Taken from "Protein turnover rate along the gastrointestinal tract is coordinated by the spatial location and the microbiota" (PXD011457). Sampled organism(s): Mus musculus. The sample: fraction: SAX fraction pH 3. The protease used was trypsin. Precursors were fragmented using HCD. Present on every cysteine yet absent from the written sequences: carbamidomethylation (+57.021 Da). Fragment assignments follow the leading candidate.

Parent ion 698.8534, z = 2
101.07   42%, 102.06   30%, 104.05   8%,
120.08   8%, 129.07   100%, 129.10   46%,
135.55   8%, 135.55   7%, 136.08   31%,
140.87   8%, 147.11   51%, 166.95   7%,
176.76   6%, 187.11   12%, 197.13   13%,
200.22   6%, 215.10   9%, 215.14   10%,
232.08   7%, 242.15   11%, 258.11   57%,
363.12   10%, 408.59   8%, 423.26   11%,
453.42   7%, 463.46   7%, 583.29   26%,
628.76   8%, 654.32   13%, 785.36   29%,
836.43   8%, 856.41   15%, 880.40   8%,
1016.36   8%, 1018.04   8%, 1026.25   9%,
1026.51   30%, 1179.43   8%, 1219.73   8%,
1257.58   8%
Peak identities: 147.11 -> y1, 423.26 -> y3, 583.29 -> y4, 654.32 -> y5, 785.36 -> y6, 856.41 -> y7, 1026.51 -> y9, 129.07 -> b2, 258.11 -> b3, 129.10 -> y1-H2O, 101.07 -> a2, 232.08 -> int AC, 242.15 -> int GLA, 363.12 -> int MAC, 102.06 -> imm E, 104.05 -> imm M, 136.08 -> imm Y
Possible peptides:
  GAEIGLAMACYLK [confident, 99%]
Modifications: only the fixed ones; Chemical formula: C61H101N15O18S2; Calculated mass: 1395.6890 Da; Precursor mass error: +2.3 ppm; Backbone bonds with an ion: 9 of 12; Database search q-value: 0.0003; Order not shown by the fragments: G1-A2, G5-L6, Y11-L12